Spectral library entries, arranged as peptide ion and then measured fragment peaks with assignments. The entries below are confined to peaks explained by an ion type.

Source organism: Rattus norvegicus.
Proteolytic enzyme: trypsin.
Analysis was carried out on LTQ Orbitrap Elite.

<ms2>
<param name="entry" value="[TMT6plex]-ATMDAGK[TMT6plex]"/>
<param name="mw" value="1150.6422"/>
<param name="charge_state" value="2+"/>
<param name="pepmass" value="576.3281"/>
<mz_values>851.450 776.384 750.403 719.362 648.322 619.362 567.323 504.335 433.298 402.254 376.276 301.207 273.212 230.170</mz_values>
<intensity_values>10.9 3.3 5.1 4.6 24.3 6.8 3.4 20.9 7.8 9.0 23.9 15.0 14.2 100.0</intensity_values>
<assignment>"y_6" "b_6" "y_5" "b_5" "b_4" "y_4" "precursor-H2O++" "y_3" "y_2" "b_2" "y_1" "b_1" "a_1" "cleaved tag"</assignment>
</ms2>
Estimated probability: 99%

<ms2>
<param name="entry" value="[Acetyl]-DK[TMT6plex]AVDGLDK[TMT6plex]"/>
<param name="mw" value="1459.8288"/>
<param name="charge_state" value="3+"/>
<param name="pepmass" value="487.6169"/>
<mz_values>857.460 829.465 776.435 661.409 604.385 491.303 376.276 230.170</mz_values>
<intensity_values>13.6 9.4 38.8 28.0 15.1 74.3 96.2 100.0</intensity_values>
<assignment>"b_6" "a_6" "y_5" "y_4" "y_3" "y_2" "y_1" "cleaved tag"</assignment>
</ms2>
Estimated probability: 99%

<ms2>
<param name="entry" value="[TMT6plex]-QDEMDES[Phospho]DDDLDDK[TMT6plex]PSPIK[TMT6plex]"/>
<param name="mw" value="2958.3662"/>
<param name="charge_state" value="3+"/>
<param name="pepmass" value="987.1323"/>
<mz_values>1734.646 1619.623 1391.513 1276.483 1252.583 1244.069 1195.082 1161.457 1127.754 1007.522 977.409 954.470 850.978 848.366 793.465 770.497 752.487 735.950 733.337 679.410 673.447 621.895 602.299 586.412 574.303 564.381 473.291 473.256 376.276 358.229 330.234 230.170</mz_values>
<intensity_values>17.4 10.4 13.7 8.3 5.2 4.0 4.2 8.3 5.0 9.5 7.5 89.6 10.0 36.4 10.5 54.8 4.1 23.1 10.3 7.6 8.9 29.1 16.5 34.1 3.7 96.4 3.8 38.8 41.0 23.3 8.6 100.0</intensity_values>
<assignment>"b_13-H3PO4" "b_12-H3PO4" "b_10-H3PO4" "b_9-H3PO4" "y_18-H3PO4++" "y_17++" "y_17-H3PO4++" "b_8-H3PO4" "y_6" "y_14-H3PO4++" "b_6" "precursor-H3PO4+++" "y_11++" "b_5" "y_10++" "y_5" "y_5-H2O" "y_9++" "b_4" "y_8++" "y_4" "y_7++" "b_3" "y_3" "a_3" "y_6++" "internal DK[TMT6plex]" "b_2" "y_1" "b_1" "a_1" "cleaved tag"</assignment>
</ms2>
Estimated probability: 99%

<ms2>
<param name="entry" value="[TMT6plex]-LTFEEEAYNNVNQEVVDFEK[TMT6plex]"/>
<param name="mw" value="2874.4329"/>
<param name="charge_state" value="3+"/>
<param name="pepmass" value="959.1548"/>
<mz_values>1539.764 1440.687 1336.698 1222.654 1212.602 1184.612 1094.595 1076.579 1049.538 1031.528 1021.542 978.500 965.553 950.504 866.484 849.457 821.465 767.416 720.415 652.388 591.372 505.320 471.221 444.303 425.232 376.276 372.152 343.255 328.162 278.114 259.093 258.109 243.109 241.082 235.108 230.170 229.094 214.119 136.076 120.081 102.055 101.071</mz_values>
<intensity_values>8.0 21.8 21.2 6.6 38.5 9.6 27.6 6.7 100.0 13.1 8.0 77.9 44.2 11.7 89.9 54.3 6.5 93.2 38.5 62.3 17.8 42.9 8.8 19.0 9.4 65.3 22.5 12.5 13.7 16.4 7.5 9.0 24.6 9.5 6.1 60.6 16.8 8.3 96.0 16.4 24.3 8.7</intensity_values>
<assignment>"b_11" "b_10" "y_9" "y_8" "b_8" "a_8" "y_7" "y_7-H2O" "b_7" "b_7-H2O" "a_7" "b_6" "y_6" "a_6" "y_5" "b_5" "a_5" "y_4" "b_4" "y_3" "b_3" "y_2" "internal VNQE" "b_2" "y_5-NH3++" "y_1" "internal NQE" "b_1" "internal NNV" "internal YN" "internal EE" "internal QE" "internal NQ" "internal EE-H2O" "internal AY" "cleaved tag" "internal NN" "internal NV" "immonium Y" "immonium F" "immonium E" "immonium Q"</assignment>
</ms2>
Estimated probability: 99%

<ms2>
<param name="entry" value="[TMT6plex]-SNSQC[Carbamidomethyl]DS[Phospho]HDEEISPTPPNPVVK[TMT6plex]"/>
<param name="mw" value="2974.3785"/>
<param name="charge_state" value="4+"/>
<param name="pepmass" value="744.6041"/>
<mz_values>921.395 890.835 882.561 856.327 850.853 807.337 799.785 785.508 750.797 735.264 686.275 671.465 670.743 646.335 621.754 574.412 564.240 505.277 490.310 481.797 475.344 441.784 376.276 336.236 309.156 230.170 212.103 197.128 195.113 185.092 184.108 169.133 167.081 110.071</mz_values>
<intensity_values>11.4 17.4 26.1 13.6 17.2 17.2 42.4 12.3 59.9 13.9 27.6 78.8 10.7 6.5 24.8 19.4 5.9 5.0 100.0 5.6 66.1 6.1 47.1 19.9 44.9 24.5 25.4 11.9 7.0 5.1 8.7 17.1 5.6 22.4</intensity_values>
<assignment>"b_6" "b_13-H2O++" "y_6" "b_12++" "b_13-H3PO4++" "b_12-H3PO4++" "b_11++" "y_5" "b_11-H3PO4++" "b_10++" "b_10-H3PO4++" "y_4" "b_9++" "b_4" "b_9-H3PO4++" "y_3" "b_8-H3PO4++" "internal PPNPV" "y_7++" "y_7-NH3++" "y_2" "y_6++" "y_1" "y_4++" "internal PPN" "cleaved tag" "internal PN" "internal PV" "internal PP" "internal SP" "internal PN-CO" "internal PV-CO" "internal SP-H2O" "immonium H"</assignment>
</ms2>
Estimated probability: 95%